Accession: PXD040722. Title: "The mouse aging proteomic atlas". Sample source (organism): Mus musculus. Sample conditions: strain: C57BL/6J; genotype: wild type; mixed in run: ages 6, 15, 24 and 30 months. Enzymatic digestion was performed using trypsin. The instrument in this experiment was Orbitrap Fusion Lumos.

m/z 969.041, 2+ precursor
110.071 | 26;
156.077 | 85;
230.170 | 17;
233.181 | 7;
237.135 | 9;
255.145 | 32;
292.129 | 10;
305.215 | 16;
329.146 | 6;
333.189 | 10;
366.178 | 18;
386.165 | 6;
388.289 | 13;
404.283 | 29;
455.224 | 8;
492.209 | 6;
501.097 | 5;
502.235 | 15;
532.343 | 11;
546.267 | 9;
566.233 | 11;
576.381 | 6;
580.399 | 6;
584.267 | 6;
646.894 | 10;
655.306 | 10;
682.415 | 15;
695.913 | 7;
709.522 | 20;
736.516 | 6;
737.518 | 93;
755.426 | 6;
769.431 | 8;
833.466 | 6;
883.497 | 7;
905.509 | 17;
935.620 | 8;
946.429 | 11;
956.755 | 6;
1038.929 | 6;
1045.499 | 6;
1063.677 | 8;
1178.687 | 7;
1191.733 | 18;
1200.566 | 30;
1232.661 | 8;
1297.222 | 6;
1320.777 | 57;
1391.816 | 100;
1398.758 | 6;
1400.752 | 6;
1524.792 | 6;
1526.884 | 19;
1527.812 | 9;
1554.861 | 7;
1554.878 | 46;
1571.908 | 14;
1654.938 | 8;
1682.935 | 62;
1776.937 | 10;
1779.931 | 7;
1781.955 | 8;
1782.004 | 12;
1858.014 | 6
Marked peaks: 1391.82 b7; 737.52 b1; 156.08 y1; 1682.94 b9; 1320.78 b6; 1554.88 b8; 255.15 y2; 1200.57 y10; 110.07 imm H; 709.52 a1; 1526.88 a8; 1191.73 b5; 366.18 y3-NH3; 305.22 tag ion; 1782.00 b10; 655.31 int. PTQQEA; 292.13 int. YQ; 546.27 y4; 237.14 y2-H2O; 935.62 b3; 769.43 b8-NH3^2; 455.22 int. PTQQ; 1063.68 b4; 1654.94 a9; 329.15 int. QEA; 386.17 int. QQE; 492.21 int. QEAY; 584.27 int. PTQQE; 833.47 b9-NH3^2
Peptide: (tmtpro)-K(tmtpro)PTQQEAYQVH (0.99)
Elemental formula: C74[13C]14H139N19[15N]4O25
Calculated mass: 1936.0664 Da
Share of listed intensity explained: 69%
Cleavages seen: 9 of 10
Observed mass: 1936.067 Da
Order taken from the database: P2-T3